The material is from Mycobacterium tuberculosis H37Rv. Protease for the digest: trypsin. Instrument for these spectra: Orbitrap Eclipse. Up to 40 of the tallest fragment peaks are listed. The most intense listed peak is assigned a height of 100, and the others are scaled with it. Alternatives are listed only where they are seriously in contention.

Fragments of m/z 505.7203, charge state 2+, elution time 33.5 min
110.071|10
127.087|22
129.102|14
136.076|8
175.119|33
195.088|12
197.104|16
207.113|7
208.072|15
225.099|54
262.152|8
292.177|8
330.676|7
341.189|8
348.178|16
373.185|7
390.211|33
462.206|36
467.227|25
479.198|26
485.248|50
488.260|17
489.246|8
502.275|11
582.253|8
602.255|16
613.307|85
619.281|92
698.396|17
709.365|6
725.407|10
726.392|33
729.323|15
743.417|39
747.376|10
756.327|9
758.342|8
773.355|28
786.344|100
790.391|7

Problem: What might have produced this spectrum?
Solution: SHGFDYER (confidence 99%)

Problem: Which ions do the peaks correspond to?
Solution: 175.119 is y_1; 467.227 is y_3; 582.253 is y_4; 729.323 is y_5; 786.344 is y_6; 462.206 is y_7^2+; 225.099 is b_2; 197.104 is a_2; 110.071 is imm(H); 136.076 is imm(Y)

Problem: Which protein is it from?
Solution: Secreted protein (CAB90_00435, A0A2I7W3F6), residues 40 to 47 (other genes whose proteins hold it: 1).

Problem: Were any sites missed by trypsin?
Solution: Zero.

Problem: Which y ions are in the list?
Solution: y1, y3, y4, y5, y6 and y7.

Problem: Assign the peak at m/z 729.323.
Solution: m/z 729.323 = y_5; the last 5 residues (FDYER), charge 1+.